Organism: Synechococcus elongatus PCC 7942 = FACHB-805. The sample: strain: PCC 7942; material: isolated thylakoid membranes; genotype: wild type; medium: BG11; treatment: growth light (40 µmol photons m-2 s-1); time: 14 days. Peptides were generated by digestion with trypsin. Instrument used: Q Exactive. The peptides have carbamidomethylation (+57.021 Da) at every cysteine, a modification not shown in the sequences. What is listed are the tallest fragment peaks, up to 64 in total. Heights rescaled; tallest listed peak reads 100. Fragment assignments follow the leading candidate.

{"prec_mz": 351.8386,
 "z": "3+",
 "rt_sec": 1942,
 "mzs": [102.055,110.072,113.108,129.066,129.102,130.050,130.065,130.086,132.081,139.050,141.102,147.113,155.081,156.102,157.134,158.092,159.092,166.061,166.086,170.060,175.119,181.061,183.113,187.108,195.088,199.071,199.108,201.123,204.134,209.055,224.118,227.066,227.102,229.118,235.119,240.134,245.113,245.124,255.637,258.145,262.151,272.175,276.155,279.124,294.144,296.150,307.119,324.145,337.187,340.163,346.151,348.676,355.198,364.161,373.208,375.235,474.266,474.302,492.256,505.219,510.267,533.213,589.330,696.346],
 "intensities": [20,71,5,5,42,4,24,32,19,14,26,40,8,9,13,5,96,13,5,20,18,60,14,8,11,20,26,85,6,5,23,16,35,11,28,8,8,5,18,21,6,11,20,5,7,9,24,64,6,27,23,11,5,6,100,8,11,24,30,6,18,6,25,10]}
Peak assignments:
ion	m/z
y1 +K	147.113
y2 +E	276.155
y3 +P	373.208
y3++	187.108
y4 +H	510.267
y4++	255.637
y5 +W	696.346
y5++	348.676
y1-H2O	129.102
y1-NH3	130.086
y2-H2O	258.145
y3-H2O	355.198
y4-H2O	492.256
y5-NH3++	340.163
b2-H2O	227.066
a1	102.055
int(HPE-H2O)	346.151
int(HPE)	364.161
Imm-H	110.072
Imm-W	159.092
Match: EDIWHPEK (confident)
PTMs: none
Chemical formula: C48H68N12O15
Monoisotopic mass: 1052.4927 Da
Bonds covered: 5 of 7
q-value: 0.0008
Stretches of unproven order: E1-I3